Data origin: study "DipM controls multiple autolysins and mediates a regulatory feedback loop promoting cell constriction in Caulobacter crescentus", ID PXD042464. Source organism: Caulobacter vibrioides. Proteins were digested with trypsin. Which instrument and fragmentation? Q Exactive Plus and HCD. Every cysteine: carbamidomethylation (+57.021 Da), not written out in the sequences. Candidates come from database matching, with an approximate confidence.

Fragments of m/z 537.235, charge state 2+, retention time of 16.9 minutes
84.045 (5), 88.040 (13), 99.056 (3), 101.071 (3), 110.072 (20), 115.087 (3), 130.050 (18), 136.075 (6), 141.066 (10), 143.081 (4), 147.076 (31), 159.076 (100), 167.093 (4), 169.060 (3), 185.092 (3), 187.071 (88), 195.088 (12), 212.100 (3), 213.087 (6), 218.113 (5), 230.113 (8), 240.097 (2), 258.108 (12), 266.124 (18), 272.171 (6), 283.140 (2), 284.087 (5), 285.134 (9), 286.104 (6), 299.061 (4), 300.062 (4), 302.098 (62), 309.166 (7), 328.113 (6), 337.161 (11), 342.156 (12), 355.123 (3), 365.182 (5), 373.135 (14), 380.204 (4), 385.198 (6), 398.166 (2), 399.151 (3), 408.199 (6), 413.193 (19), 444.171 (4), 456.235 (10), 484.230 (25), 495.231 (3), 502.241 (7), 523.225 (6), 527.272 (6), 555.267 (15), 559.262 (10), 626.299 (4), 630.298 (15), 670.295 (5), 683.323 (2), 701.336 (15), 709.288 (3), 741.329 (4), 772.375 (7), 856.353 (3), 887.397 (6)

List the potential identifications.
1) DADAAAGHFAQ, very high

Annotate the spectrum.
84.045 Q-NH3 immonium | 88.040 a1 | 101.071 Q immonium | 110.072 H immonium | 115.087 int AA-CO | 130.050 y1-NH3 | 143.081 int AA | 147.076 y1 | 159.076 a2 | 167.093 int GH-CO | 169.060 b2-H2O | 187.071 b2 | 195.088 int GH | 218.113 y2 | 258.108 int ADA | 266.124 int AGH | 284.087 b3-H2O | 285.134 int HF | 302.098 b3 | 337.161 int AAGH | 342.156 int GHF | 355.123 b4-H2O | 365.182 y3 | 373.135 b4 | 413.193 int AGHF | 444.171 b5 | 484.230 y4-H2O | 502.241 y4 | 559.262 y5 | 630.298 y6 | 701.336 y7 | 709.288 b8 | 772.375 y8 | 856.353 b9 | 887.397 y9

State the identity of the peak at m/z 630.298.
At m/z 630.298 the ion is y6, which denotes the last 6 residues (AGHFAQ), charge 1+.

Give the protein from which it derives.
Soluble lytic murein transglycosylase SdpA (sdpA, A0A0H3C7P1), residues 355 to 365.

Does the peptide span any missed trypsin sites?
None present.